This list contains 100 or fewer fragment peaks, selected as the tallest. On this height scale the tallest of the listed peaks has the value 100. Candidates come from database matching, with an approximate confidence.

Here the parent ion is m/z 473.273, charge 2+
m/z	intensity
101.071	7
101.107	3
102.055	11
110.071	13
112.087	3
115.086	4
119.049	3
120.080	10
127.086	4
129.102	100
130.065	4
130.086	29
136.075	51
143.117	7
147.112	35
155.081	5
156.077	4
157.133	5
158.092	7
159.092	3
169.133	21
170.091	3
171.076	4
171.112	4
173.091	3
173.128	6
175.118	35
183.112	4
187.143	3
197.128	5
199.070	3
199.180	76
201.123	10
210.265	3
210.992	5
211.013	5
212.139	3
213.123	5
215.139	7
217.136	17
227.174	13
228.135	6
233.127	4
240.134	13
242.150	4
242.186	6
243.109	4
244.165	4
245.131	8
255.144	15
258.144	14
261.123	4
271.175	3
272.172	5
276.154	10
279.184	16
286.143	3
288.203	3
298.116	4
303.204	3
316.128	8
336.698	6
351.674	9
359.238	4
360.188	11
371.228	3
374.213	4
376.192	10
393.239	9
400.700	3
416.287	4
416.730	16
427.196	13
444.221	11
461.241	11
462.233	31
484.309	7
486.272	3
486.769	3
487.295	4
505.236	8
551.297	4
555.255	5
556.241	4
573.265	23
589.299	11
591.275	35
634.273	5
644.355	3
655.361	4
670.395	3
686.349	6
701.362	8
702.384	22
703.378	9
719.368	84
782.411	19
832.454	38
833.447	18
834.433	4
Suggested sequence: LLKEWEK - 99%
Matched intensity: 53% | Protein match: Threonine--tRNA ligase 1, cytoplasmic (Tars1, Q9D0R2) | Location: 306-312 | Organism: Mus musculus | Residues the ladder does not order: none
Explained peaks: y1-H2O = 129.102 | y5 = 719.368 | a2 = 199.180 | y6 = 832.454 | y1 = 147.112 | y4 = 591.275 | y3 = 462.233 | y1-NH3 = 130.086 | y4-H2O = 573.265 | b6-NH3 = 782.411 | y6 2+ = 416.730 | y2-H2O = 258.144 | b2 = 227.174 | y5 2+ = 360.188 | y3-H2O = 444.221 | imm E = 102.055 | y2 = 276.154 | y5-NH3 2+ = 351.674 | EW internal = 316.128 | y5-H2O = 701.362 | b4 = 484.309 | LK internal = 242.186 | EW-H2O internal = 298.116 | imm W = 159.092 | imm K = 101.107 | b5 = 670.395 | LKE internal = 371.228

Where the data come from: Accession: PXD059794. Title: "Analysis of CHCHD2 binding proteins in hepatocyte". Sample organism: Mus musculus. Recorded for this sample: material: primary hepatocytes; genotype: overexpression of human CHCHD2 (adenovirus); extract: co-immunoprecipitation eluate. Cleavage enzyme: trypsin. Mass spectrometer used: Q Exactive HF.